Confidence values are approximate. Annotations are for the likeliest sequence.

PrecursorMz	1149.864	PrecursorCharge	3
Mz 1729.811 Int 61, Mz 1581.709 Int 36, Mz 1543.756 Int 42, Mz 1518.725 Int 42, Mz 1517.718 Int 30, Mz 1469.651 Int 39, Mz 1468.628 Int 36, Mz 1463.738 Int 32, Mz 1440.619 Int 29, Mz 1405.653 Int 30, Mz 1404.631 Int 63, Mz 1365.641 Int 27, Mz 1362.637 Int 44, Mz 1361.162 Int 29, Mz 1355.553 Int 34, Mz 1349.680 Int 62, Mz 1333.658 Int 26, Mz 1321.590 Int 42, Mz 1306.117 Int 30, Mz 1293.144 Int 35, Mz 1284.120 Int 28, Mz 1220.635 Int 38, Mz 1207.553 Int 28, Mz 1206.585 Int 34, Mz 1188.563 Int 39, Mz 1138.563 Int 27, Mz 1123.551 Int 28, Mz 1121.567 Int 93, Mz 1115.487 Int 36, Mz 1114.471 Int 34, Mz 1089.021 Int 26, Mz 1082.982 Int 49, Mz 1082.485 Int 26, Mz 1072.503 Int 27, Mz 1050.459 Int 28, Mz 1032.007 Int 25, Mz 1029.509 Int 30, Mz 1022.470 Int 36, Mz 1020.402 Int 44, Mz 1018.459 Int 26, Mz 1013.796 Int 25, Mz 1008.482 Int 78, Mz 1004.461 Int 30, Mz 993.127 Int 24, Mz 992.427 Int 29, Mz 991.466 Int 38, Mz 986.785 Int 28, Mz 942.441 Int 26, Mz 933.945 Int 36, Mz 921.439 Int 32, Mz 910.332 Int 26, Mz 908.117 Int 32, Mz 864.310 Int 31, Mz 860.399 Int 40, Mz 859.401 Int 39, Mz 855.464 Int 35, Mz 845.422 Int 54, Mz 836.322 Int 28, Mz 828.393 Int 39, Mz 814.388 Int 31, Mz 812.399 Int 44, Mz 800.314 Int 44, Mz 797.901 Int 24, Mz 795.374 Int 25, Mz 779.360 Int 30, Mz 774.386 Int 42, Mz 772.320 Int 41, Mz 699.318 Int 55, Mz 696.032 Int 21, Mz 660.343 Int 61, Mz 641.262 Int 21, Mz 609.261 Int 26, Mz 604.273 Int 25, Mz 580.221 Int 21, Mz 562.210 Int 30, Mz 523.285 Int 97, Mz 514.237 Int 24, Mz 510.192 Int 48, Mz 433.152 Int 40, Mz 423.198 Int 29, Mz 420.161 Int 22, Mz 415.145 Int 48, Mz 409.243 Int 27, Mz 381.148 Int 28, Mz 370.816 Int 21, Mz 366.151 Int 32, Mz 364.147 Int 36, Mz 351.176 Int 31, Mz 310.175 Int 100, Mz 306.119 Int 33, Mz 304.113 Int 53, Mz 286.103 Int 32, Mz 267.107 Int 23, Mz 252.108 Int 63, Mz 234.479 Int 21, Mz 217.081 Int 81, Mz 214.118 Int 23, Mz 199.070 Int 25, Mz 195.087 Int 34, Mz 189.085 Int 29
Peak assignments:
  189.09 a2
  195.09 HG internal
  199.07 b2-H2O
  214.12 NV internal
  217.08 b2
  252.11 NH internal
  267.11 HE internal
  286.10 b3-H2O
  304.11 b3
  310.18 y2
  351.18 HNV internal
  364.15 SEF internal
  366.15 NHN internal
  381.15 HGEG internal
  409.24 y3
  415.15 b4-H2O
  423.20 GHEV internal
  433.15 b4
  514.24 HNVY internal
  523.29 y4
  562.21 b5-H2O
  580.22 b5
  660.34 y5
  774.39 y6
  800.31 b7-CH4SO
  828.39 y7-NH3
  836.32 a7
  845.42 y7
  864.31 b7
  933.95 y16 2+
  991.47 y8-NH3
  1008.48 y8
  1020.40 b9-CH4SO
  1114.47 b20 2+
  1121.57 y9
  1123.55 y20-NH3 2+
  1220.64 y10
  1284.12 y23-NH3 2+
  1349.68 y11
  1355.55 b12
  1361.16 y24 2+
  1404.63 b13-CH4SO
  1468.63 b13
  1517.72 b14-CH4SO
  1518.73 b14-CH4SO 13C
  1543.76 y13
  1581.71 b14
  1729.81 y15
Proposed sequence: TDSEFM[Oxidation]HGYTLGLLHGEGHEVLYANHNVYK 0.99
PTMs: oxidation on M6 | Elemental formula: C154H223N41O48S | Calculated mass: 3446.5990 Da | Explained intensity: 56% | Bond coverage: 21 of 29 | Protein match: tRNA (guanine-N(7)-)-methyltransferase (trmB, A5FKA8) | Protein positions: 161-190 | Species: Flavobacterium johnsoniae | Order not shown by the fragments: T1-D2, G8-G12, G16-E17, G18-H19, Y29-K30

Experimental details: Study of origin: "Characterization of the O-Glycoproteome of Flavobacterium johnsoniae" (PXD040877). Material from Flavobacterium johnsoniae UW101 was analysed. Recorded for this sample: strain: UW101; material: soluble fraction; extract: SDS-PAGE gel bands, trypsin digest. The protease here was trypsin. Acquisition instrument: Orbitrap Fusion Lumos.